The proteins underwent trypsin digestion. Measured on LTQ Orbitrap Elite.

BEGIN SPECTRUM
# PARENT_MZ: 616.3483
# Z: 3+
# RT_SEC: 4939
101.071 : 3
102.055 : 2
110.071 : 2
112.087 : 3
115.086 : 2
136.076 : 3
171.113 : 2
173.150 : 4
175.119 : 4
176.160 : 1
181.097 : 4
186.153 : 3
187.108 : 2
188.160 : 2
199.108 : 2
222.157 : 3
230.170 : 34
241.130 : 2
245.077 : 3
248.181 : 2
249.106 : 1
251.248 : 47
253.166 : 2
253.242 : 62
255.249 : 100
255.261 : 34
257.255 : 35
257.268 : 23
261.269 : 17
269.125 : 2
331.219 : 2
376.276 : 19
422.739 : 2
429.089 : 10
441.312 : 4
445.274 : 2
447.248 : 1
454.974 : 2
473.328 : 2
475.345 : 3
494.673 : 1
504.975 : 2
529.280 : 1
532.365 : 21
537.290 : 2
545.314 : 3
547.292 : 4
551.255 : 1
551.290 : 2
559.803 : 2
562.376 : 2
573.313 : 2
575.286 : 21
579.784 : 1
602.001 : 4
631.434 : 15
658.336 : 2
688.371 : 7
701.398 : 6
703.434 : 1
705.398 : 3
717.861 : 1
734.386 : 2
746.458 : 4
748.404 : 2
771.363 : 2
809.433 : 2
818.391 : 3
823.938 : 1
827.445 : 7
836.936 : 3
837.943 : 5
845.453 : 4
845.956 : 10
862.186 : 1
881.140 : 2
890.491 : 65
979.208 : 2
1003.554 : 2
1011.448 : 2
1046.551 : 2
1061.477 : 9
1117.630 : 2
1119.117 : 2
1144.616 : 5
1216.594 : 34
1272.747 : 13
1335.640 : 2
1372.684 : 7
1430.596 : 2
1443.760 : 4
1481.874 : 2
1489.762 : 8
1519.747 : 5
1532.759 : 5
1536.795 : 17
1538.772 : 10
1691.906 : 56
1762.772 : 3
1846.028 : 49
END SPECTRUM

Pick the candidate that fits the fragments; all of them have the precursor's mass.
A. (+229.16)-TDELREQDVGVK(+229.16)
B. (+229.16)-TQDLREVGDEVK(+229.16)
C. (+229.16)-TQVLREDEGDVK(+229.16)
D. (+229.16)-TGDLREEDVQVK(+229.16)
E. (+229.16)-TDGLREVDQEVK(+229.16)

Which one? A, (+229.16)-TDELREQDVGVK(+229.16).

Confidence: 99%
Ions assigned: y1 (376.276), y2 (475.345), y3 (532.365), y4 (631.434), y5 (746.458), y7 (1003.554), y9 (1272.747), y10++ (701.398), b1 (331.219), b3 (575.286), b4 (688.371), b5++ (422.739), b7++ (551.290), b8 (1216.594), b9++ (658.336), b10 (1372.684), b5-NH3 (827.445), a3 (547.292), imm Q (101.071), imm E (102.055), imm R-NH3 (112.087), whole tag (230.170)